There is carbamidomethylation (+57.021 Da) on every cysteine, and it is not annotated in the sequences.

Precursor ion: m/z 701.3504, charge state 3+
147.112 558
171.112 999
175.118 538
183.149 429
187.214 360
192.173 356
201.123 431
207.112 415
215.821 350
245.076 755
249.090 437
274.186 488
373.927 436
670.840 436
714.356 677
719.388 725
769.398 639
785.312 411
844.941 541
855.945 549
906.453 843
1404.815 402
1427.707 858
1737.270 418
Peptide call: GLEDFISFTSVHWHLGEK
P(correct): 90%
Other candidates: none
Modified residues: none
Intensity explained: 38%
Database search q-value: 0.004
Protein match: Glutathione S-transferase omega-like 2 (ASPBRDRAFT_59296, A0A1L9U5A7)
Protein positions: 1181-1198
Residues whose order the peaks leave open: G1-L2, E3-I6, F8-V11, W13-E17
Fragment matches: 147.112 -> y_1+, 171.112 -> b_2+, 670.840 -> y_11++, 714.356 -> y_12++, 769.398 -> y_6+, 906.453 -> y_7+, 1427.707 -> y_12+

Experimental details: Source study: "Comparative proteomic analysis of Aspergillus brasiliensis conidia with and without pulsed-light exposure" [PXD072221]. The analysed material came from Aspergillus brasiliensis CBS 101740. Experimental condition: strain: CBS 101740; material: conidia; treatment: pulsed light; dose: 1.24 J/cm2. Peptides were produced with trypsin as the protease. Note that the instrument was Q Exactive HF.